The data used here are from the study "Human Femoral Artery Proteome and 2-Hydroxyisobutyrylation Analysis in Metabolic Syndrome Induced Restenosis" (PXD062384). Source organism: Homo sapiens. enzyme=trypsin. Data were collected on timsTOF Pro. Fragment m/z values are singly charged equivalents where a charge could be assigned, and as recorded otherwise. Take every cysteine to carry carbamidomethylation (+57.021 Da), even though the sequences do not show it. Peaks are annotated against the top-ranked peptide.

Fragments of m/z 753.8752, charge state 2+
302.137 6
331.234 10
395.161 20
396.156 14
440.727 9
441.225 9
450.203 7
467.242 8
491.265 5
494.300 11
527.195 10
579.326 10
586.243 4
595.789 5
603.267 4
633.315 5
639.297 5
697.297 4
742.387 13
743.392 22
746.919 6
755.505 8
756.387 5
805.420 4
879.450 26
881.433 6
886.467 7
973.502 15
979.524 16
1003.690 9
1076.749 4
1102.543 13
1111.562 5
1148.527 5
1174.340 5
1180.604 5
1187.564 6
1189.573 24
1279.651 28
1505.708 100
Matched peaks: 331.234 y3, 494.300 y4, 886.467 y7, 973.502 y8, 1102.543 y9, 1189.573 y10
Best hit: GFISESQYTYALK [0.99]
PTMs: none
Error: -2.9 ppm
Explained intensity: 17%
Backbone bonds with an ion: 6 of 12
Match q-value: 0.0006
Source protein: Complement factor H (CFH, P08603)
Location: 458-470
Observed mass: 1505.736 Da
Order taken from the database: G1-I3, Q7-T9, A11-K13